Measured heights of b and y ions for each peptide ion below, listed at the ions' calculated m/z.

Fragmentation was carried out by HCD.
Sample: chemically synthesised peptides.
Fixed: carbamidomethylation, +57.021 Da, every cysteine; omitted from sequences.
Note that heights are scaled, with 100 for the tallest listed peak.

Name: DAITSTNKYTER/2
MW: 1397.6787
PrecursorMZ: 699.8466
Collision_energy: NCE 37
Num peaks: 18
175.119 61 y1
187.071 40 b2
300.155 21 b3
304.162 9 y2
401.203 9 b4
405.209 14 y3
405.709 4 y6++
456.233 4 y7++
499.749 13 y8++
550.273 36 y9++
568.273 36 y4
606.815 9 y10++
696.367 20 y5
810.410 27 y6
911.458 39 y7
998.490 77 y8
1099.538 100 y9
1212.622 7 y10

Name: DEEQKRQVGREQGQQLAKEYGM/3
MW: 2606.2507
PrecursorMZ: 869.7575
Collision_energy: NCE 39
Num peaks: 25
150.058 27 y1
207.080 40 y2
245.077 25 b2
314.144 6 y5++
370.143 17 y3
374.119 14 b3
499.186 2 y4
502.178 4 b4
507.254 3 b8++
613.815 9 b10++
627.281 13 y5
678.337 9 b11++
742.366 7 b12++
769.375 2 y13++
770.877 18 b13++
786.374 13 b6
834.906 68 b14++
898.935 100 b15++
914.433 4 b7
955.477 60 b16++
989.500 3 y17++
990.996 95 b17++
1013.501 5 b8
1055.043 52 b18++
1119.565 15 b19++

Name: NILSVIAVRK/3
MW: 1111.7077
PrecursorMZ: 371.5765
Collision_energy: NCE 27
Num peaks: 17
147.113 9 y1
201.645 1 y3++
228.134 22 b2
237.163 13 y4++
293.705 30 y5++
303.214 8 y2
341.218 5 b3
343.240 24 y6++
386.756 67 y7++
402.282 26 y3
443.298 60 y8++
473.319 100 y4
499.840 2 y9++
586.404 79 y5
685.472 24 y6
772.504 35 y7
885.588 1 y8

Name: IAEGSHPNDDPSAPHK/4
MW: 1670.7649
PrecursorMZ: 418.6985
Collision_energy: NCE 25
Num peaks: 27
147.113 5 y1
185.128 29 b2
191.116 3 y3++
226.634 2 y4++
284.172 7 y2
314.171 2 b3
318.677 100 y6++
359.837 3 y10+++
376.190 7 y7++
381.224 34 y3
403.693 1 b8++
452.262 15 y4
453.541 5 y13+++
461.207 2 b9++
496.555 9 y14+++
518.720 16 b10++
520.234 37 y15+++
539.294 22 y5
595.283 2 b6
607.781 3 y11++
636.346 35 y6
651.297 2 y12++
679.808 63 y13++
744.329 16 y14++
751.373 2 y7
1036.433 4 b10
1077.496 5 y10

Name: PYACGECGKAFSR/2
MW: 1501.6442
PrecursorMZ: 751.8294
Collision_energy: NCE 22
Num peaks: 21
175.119 10 y1
261.123 21 b2
262.151 12 y2
332.160 21 b3
409.219 14 y3
480.257 18 y4
492.191 16 b4
549.213 5 b5
586.253 20 y10++
621.771 100 y11++
665.373 8 y6
678.255 16 b6
703.303 35 y12++
825.404 19 y7
954.446 7 y8
1011.468 32 y9
1023.402 12 b9
1094.439 10 b10
1171.498 31 y10
1241.508 8 b11
1242.535 38 y11

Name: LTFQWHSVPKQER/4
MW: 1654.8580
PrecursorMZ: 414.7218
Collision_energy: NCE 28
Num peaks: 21
175.119 10 y1
215.139 20 b2
216.614 1 y3++
304.162 5 y2
327.514 1 y8+++
329.188 56 y5++
378.722 5 y6++
422.238 10 y7++
432.220 30 y3
432.227 30 y10+++
481.249 70 y11+++
490.767 56 y8++
514.932 43 y12+++
560.315 11 y4
583.807 100 y9++
647.836 65 y10++
657.368 82 y5
721.370 17 y11++
756.436 10 y6
843.468 37 y7
980.527 9 y8

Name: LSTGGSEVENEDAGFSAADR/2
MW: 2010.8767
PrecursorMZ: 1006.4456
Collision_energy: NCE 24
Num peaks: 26
175.119 62 y1
290.146 30 y2
361.183 44 y3
432.220 18 y4
519.252 70 y5
632.289 27 b7
666.321 39 y6
723.342 69 y7
731.357 21 b8
794.379 53 y8
855.864 15 y17++
860.400 15 b9
906.388 52 y18++
909.406 58 y9
949.904 15 y19++
974.443 31 b10
1038.449 43 y10
1103.485 14 b11
1152.492 70 y11
1218.512 13 b12
1281.534 100 y12
1289.549 14 b13
1380.603 59 y13
1509.645 23 y14
1596.677 15 y15
1653.699 17 y16

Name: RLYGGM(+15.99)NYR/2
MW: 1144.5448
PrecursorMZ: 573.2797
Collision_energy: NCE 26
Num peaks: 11
175.119 80 y1
270.192 17 b2
338.182 20 y2
404.692 17 b7++
433.256 25 b3
694.334 28 b6
713.304 24 y6
808.377 45 b7
876.367 28 y7
971.440 58 b8
989.451 100 y8

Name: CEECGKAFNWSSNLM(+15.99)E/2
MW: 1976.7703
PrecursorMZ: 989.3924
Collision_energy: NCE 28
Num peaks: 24
290.081 31 b2
295.096 100 y2
408.180 26 y3
419.123 27 b3
522.223 6 y4
579.154 12 b4
609.255 9 y5
636.175 5 b5
641.753 7 b10++
685.269 9 b11++
696.287 6 y6
764.270 13 b6
785.806 9 b13++
835.307 16 b7
842.348 20 b14++
882.366 7 y7
982.376 21 b8
1096.419 15 b9
1282.498 19 b10
1342.610 4 y11
1369.530 8 b11
1399.631 5 y12
1570.605 11 b13
1683.689 7 b14

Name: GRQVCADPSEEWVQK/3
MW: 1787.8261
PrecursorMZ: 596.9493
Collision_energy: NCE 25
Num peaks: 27
147.113 20 y1
275.171 7 y2
301.147 14 b5++
336.666 8 b6++
342.188 4 b3
374.240 5 y3
394.179 20 b7++
441.257 21 b4
442.706 4 b8++
453.222 2 y7++
486.222 5 b9++
501.748 100 y8++
550.743 4 b10++
559.262 8 y9++
560.319 8 y4
601.287 13 b5
615.264 4 b11++
672.325 15 b6
689.362 12 y5
787.352 83 b7
788.359 31 y13++
818.404 16 y6
905.436 27 y7
971.436 2 b9
1002.489 53 y8
1188.553 4 y10
1229.521 2 b11